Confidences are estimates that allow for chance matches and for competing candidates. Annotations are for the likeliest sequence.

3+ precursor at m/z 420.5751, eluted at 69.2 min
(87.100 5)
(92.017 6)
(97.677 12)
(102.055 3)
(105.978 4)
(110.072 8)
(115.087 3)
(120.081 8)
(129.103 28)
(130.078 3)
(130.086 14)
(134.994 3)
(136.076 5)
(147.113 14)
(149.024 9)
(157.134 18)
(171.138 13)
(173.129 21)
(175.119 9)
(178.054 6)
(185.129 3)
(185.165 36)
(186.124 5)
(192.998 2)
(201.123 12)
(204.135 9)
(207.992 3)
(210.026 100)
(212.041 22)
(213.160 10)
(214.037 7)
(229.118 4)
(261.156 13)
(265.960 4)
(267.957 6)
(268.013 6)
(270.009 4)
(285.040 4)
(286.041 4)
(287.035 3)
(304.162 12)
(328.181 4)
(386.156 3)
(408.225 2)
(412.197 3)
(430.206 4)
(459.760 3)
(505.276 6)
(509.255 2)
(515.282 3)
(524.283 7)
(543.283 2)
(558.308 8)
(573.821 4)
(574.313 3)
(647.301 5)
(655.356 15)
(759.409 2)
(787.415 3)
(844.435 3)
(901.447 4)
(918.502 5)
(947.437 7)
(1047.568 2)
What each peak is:
- y1 +K, 147.113
- y2 +G, 204.135
- y3 +G, 261.156
- y4 +F, 408.225
- y5 +P, 505.276
- y9^2, 459.760
- y10 +E, 1047.568
- y10^2, 524.283
- y11^2 +V, 573.821
- b2 +IV, 213.160
- y1-H2O, 129.103
- y1-NH3, 130.086
- y2-H2O, 186.124
- y10-H2O^2, 515.282
- a2, 185.165
- EGSR internal, 430.206
- imm. E, 102.055
- imm. F, 120.081
Possible identities: {"IVEGSRLPFGGK": "99%"}
Mods: none
Theoretical neutral mass: 1258.7034 Da
Intensity explained: 30%
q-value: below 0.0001
Species: Leishmania tarentolae
Neutral mass: 1258.703 Da
Order taken from the database: G4-L7

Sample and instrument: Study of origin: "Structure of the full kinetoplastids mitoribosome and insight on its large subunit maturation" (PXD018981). Species listed for the study: Leishmania tarentolae and Trypanosoma cruzi cruzi. For digestion, trypsin was used. Fragmentation: HCD; instrument: Q Exactive.